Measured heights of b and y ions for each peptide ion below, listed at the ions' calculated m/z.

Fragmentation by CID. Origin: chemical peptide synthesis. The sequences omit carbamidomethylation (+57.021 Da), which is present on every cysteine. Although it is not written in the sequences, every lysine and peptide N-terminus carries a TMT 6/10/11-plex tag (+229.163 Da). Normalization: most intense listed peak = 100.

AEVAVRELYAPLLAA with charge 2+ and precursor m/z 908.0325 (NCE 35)
301.207   1% = b1, 430.250   4% = b2, 484.313   6% = y5, 492.787   2% = b7^2+, 529.318   2% = b3, 549.329   2% = b8^2+, 555.350   2% = y6, 600.355   4% = b4, 630.861   8% = b9^2+, 666.380   17% = b10^2+,
693.411   1% = y13^2+, 699.424   4% = b5, 714.906   15% = b11^2+, 757.932   12% = y14^2+, 771.448   46% = b12^2+, 827.990   100% = b13^2+, 831.497   2% = y8, 855.525   4% = b6, 863.509   54% = b14^2+, 984.568   3% = b7,
1097.652   5% = b8, 1116.641   3% = y10, 1215.710   2% = y11, 1260.715   10% = b9, 1286.747   4% = y12, 1331.752   25% = b10, 1385.815   4% = y13, 1514.858   3% = y14, 1541.889   3% = b12

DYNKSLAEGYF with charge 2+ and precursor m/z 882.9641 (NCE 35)
329.150   1% = y2, 345.197   17% = b1, 508.260   3% = b2, 515.214   1% = y4, 533.800   14% = b5^2+, 572.316   5% = y8^2+, 586.251   2% = y5, 590.342   29% = b6^2+, 622.303   6% = b3, 625.861   42% = b7^2+,
690.382   100% = b8^2+, 699.335   3% = y6, 710.869   5% = y10^2+, 718.893   69% = b9^2+, 786.367   53% = y7, 800.425   56% = b10^2+, 979.561   7% = b4, 1066.593   4% = b5, 1143.625   4% = y8, 1179.677   7% = b6,
1250.714   6% = b7, 1257.668   4% = y9, 1379.757   2% = b8, 1420.731   10% = y10, 1436.779   2% = b9

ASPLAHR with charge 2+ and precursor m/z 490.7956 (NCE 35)
175.119   75% = y1, 248.653   59% = y4^2+, 297.180   1% = y5^2+, 301.207   30% = b1, 312.178   10% = y2, 340.696   3% = y6^2+, 383.215   10% = y3, 388.239   38% = b2, 403.740   35% = b6^2+, 496.299   2% = y4,
593.352   48% = y5, 598.376   49% = b4, 669.413   98% = b5, 680.384   39% = y6, 806.472   100% = b6

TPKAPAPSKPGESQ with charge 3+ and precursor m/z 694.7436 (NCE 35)
331.218   16% = b1, 393.268   13% = b3^2+, 420.173   2% = y4, 428.786   35% = b4^2+, 477.313   8% = b5^2+, 512.831   59% = b6^2+, 517.225   28% = y5, 529.788   10% = y8^2+, 561.358   1% = b7^2+, 604.874   7% = b8^2+,
613.833   5% = y10^2+, 649.351   1% = y11^2+, 783.503   33% = b9^2+, 785.529   4% = b3, 827.980   3% = y12^2+, 856.566   11% = b4, 860.540   2% = b11^2+, 874.483   6% = y6, 876.506   100% = y13^2+, 925.061   4% = b12^2+,
953.618   11% = b5, 961.515   7% = y7, 968.577   4% = b13^2+, 1024.656   10% = b6, 1058.568   54% = y8, 1129.605   4% = y9, 1208.740   2% = b8, 1226.658   24% = y10, 1297.695   6% = y11

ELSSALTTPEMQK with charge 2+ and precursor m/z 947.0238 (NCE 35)
359.213   12% = b1, 376.276   16% = y1, 472.297   6% = b2, 559.329   14% = b3, 635.375   22% = y3, 646.361   19% = b4, 717.398   65% = b5, 764.417   5% = y4, 830.482   38% = b6, 861.470   100% = y5,
931.530   25% = b7, 962.518   20% = y6, 1032.578   16% = b8, 1063.566   25% = y7, 1176.650   13% = y8, 1247.687   12% = y9, 1421.751   13% = y11, 1534.835   7% = y12

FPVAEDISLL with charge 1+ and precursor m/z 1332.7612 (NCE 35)
377.239   4% = b1, 474.291   1% = b2, 573.360   9% = b3, 644.397   9% = b4, 773.440   17% = b5, 888.466   100% = b6, 956.530   11% = y9, 1001.551   50% = b7, 1088.583   49% = b8, 1201.667   49% = b9